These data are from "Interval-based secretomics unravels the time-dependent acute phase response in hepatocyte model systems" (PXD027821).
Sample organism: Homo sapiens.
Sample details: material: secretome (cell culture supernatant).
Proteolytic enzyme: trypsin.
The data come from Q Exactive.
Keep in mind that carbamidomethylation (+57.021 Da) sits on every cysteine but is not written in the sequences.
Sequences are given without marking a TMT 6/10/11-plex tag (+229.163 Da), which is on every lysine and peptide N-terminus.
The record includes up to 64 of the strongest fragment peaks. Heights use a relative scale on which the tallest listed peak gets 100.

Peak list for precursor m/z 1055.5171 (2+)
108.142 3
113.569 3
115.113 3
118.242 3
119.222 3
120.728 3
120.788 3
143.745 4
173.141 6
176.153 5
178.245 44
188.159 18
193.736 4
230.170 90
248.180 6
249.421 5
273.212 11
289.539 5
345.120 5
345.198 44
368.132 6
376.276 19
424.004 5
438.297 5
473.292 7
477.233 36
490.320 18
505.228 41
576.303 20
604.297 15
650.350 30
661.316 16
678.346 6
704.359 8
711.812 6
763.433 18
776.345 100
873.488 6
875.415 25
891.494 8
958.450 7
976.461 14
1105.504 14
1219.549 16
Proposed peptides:
  DCVGDVTENQICNK (prob. 0.99)
Mods: only the fixed ones
Calculated mass: 2109.0236 Da
Precursor mass error: -1.9 ppm
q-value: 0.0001
Protein: Thrombospondin-1 (THBS1, P07996)
Organism: Homo sapiens
Measured neutral mass: 2109.020 Da
Residues the ladder does not order: none
Fragment assignments: 376.276 -> y1 | 490.320 -> y2 | 650.350 -> y3 | 763.433 -> y4 | 891.494 -> y5 | 345.198 -> b1 | 505.228 -> b2 | 604.297 -> b3 | 661.316 -> b4 | 776.345 -> b5 | 875.415 -> b6 | 976.461 -> b7 | 1105.504 -> b8 | 1219.549 -> b9 | 473.292 -> y2-NH3 | 958.450 -> b7-H2O | 477.233 -> a2 | 576.303 -> a3 | 230.170 -> cleaved tag